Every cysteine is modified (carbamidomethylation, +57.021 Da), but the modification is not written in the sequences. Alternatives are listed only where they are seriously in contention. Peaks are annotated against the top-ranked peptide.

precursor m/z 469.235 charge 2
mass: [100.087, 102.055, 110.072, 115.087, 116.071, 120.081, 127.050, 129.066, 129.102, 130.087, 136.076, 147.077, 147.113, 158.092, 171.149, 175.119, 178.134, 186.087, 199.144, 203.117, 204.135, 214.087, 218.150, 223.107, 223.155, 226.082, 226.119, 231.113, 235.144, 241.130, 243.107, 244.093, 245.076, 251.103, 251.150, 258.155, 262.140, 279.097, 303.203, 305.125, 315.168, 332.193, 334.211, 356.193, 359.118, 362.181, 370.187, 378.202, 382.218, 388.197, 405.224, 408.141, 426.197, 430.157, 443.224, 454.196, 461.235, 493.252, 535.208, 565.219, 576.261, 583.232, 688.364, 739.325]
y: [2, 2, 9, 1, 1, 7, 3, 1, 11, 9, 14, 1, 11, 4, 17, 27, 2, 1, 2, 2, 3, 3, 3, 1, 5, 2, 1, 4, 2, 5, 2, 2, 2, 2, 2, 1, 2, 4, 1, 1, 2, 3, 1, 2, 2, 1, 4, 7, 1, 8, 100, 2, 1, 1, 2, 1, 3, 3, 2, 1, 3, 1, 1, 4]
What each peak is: y1+ +K (147.11), y2+ +A (218.15), y3+ +N (332.19), y4+ +E (461.24), y5+ +D (576.26), y6+ +Y (739.33), b2+ +VV (199.14), y1-H2O+ (129.10), y1-NH3+ (130.09), y3-NH3+ (315.17), y4-H2O+ (443.22), a2+ (171.15), a3+ (334.21), DEN internal (359.12), YDE internal (408.14), DENA internal (430.16), imm E (102.06), imm Y (136.08)
ID: VVYDENAK [high]
PTMs: none; Chemical formula: C41H64N10O15; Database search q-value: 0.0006; Organism: Drosophila melanogaster; Neutral mass: 936.455 Da

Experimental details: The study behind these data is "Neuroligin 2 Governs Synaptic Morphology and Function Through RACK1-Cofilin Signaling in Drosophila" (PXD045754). Sampled organism(s): Drosophila melanogaster. Conditions of this sample: extract: affinity pull-down. The peptides come from proteins digested with trypsin. Which instrument and fragmentation? Q Exactive and HCD.